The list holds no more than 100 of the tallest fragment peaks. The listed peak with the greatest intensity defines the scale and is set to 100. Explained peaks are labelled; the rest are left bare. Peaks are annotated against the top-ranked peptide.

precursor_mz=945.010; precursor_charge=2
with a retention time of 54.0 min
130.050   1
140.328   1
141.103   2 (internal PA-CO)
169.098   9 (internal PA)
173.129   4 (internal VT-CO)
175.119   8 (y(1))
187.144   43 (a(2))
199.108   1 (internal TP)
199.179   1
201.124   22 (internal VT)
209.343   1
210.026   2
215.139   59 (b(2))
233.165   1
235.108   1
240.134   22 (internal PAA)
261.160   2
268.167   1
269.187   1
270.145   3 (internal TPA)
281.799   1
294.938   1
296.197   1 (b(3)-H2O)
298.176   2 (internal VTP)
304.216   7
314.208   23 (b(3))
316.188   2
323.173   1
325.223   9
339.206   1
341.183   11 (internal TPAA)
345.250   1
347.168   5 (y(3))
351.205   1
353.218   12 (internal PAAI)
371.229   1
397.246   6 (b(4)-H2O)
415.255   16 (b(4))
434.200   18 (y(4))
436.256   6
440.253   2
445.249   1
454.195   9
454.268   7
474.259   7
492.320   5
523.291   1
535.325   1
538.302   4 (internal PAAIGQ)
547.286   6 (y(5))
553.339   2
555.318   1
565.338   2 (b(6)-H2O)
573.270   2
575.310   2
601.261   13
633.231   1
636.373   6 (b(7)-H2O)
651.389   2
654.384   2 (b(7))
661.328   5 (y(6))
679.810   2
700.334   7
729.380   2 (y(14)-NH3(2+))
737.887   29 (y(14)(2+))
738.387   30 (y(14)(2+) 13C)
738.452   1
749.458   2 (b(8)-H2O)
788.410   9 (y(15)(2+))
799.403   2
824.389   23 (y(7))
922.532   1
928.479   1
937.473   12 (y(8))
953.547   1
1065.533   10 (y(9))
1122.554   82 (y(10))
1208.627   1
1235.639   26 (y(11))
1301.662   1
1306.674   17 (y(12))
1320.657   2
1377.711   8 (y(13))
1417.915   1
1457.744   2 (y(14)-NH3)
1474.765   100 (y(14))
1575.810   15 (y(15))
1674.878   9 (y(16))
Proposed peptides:
1. TIVTPAAIGQIYNISGDR: firm, 99%
Modified residues: none
Formula: C83H137N23O27
Matched intensity: 84%
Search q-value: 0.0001
Protein match: UDP-glucose 4-epimerase (slr1540, P73424)
Position in protein: 194-211
Measured neutral mass: 1888.005 Da
Order not shown by the fragments: T1-I2, G16-D17

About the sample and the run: The origin of the sample is Synechocystis sp. PCC 6803 substr. GT-I. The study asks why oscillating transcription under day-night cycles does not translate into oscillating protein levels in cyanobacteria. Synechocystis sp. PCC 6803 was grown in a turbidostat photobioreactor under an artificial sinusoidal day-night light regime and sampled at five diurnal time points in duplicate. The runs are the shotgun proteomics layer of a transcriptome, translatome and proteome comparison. Sample details: strain: PCC 6803 substrain GT-I; material: cells; medium: BG-11; setting: turbidostat photobioreactor, artificial day-night light regime, 7% CO2. Digestion of the proteins employed trypsin. Acquisition: HCD on Q Exactive HF.